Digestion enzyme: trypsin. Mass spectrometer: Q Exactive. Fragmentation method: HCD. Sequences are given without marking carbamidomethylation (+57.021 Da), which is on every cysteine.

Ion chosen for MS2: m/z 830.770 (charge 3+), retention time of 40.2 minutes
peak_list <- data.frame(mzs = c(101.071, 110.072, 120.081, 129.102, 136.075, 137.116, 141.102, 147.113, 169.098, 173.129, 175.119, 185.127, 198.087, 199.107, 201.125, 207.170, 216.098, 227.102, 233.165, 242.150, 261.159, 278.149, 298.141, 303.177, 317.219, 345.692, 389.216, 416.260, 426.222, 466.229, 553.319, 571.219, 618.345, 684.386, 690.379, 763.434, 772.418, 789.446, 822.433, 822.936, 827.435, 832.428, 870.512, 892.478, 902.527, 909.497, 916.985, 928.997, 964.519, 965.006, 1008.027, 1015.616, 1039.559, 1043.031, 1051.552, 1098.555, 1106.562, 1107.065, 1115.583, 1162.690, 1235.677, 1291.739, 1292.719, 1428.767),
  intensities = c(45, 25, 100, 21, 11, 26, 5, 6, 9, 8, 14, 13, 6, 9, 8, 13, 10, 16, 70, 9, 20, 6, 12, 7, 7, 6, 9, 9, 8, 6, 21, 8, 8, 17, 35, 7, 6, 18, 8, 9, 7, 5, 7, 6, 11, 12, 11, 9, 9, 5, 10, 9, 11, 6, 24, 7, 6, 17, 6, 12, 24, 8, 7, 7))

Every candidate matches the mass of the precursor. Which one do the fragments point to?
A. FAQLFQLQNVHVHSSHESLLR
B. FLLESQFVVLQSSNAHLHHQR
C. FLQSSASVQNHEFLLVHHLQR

C fits best. Matched b and y ions: 1 for A, 8 for B and 19 for C.

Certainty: 99%
Identified fragments: 101.071 = Q immonium, 110.072 = H immonium, 120.081 = F immonium, 175.119 = y1, 198.087 = int(QS-H2O), 216.098 = int(QS), 233.165 = a2, 242.150 = int(LQ), 261.159 = b2, 303.177 = y2, 345.692 = y5 2+, 389.216 = b3, 416.260 = y3, 553.319 = y4, 690.379 = y5, 772.418 = y6-NH3, 789.446 = y6, 827.435 = y13-NH3 2+, 902.527 = y7, 928.997 = y15 2+, 964.519 = y16 2+, 1008.027 = y17 2+, 1015.616 = y8, 1043.031 = y18-NH3 2+, 1051.552 = y18 2+, 1106.562 = y19-H2O 2+, 1107.065 = y19-NH3 2+, 1115.583 = y19 2+, 1162.690 = y9, 1291.739 = y10, 1428.767 = y11